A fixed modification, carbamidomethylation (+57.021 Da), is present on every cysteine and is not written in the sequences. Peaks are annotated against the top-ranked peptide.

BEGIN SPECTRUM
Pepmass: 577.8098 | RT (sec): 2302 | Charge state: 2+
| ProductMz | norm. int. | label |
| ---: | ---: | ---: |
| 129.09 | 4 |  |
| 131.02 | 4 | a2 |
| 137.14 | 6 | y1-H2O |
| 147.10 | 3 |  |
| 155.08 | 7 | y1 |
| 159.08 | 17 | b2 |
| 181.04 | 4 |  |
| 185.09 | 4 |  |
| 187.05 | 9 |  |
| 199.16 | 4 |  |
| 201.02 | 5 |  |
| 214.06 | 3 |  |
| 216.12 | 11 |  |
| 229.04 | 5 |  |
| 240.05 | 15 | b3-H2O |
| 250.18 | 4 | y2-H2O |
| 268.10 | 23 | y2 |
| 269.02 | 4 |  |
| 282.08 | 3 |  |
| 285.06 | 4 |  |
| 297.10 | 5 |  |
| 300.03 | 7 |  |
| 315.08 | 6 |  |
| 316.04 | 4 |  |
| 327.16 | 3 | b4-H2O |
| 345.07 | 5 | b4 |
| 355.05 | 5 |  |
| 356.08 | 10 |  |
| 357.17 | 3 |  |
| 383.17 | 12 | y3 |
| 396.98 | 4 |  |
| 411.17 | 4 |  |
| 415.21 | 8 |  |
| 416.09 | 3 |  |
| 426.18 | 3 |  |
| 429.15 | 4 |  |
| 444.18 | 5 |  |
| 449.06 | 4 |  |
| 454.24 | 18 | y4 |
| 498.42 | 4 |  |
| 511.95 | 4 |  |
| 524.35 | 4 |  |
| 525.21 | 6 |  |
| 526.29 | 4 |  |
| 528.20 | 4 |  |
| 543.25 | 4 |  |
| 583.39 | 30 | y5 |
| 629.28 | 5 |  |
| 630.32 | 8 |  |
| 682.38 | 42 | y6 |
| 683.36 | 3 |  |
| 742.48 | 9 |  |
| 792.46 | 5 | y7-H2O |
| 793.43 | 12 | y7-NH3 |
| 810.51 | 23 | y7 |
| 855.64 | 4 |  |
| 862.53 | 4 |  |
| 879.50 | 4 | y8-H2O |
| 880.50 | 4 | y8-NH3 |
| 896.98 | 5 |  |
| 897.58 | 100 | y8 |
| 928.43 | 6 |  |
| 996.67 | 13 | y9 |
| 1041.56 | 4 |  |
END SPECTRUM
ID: ASVSQVEADLK[Label:13C(6)15N(2)]
Match confidence: 0.99
Calculated monoisotopic mass: 1153.6070 Da
Error: -1.7 ppm
Share of listed intensity explained: 61%
Backbone bonds with an ion: 9 of 10
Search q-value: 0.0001
Source protein: Cytoskeleton-associated protein 4 (CKAP4, Q07065)
Neutral mass: 1153.605 Da
Stretches of unproven order: A1-S2

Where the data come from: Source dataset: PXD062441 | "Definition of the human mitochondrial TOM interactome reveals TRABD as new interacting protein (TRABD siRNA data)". Sample origin: Homo sapiens. Recorded for this sample: strain: HEK293 Flp-In T-REx; material: whole cell lysate; medium: SILAC DMEM high glucose with 10% dialyzed FBS; time: 72 h after siRNA transfection; silac mix: TRABD siRNA versus non-targeting siRNA. For digestion, trypsin was used. The instrument was Orbitrap Ascend, and the fragmentation method was HCD. Fragment m/z values are accurate only to about 0.5.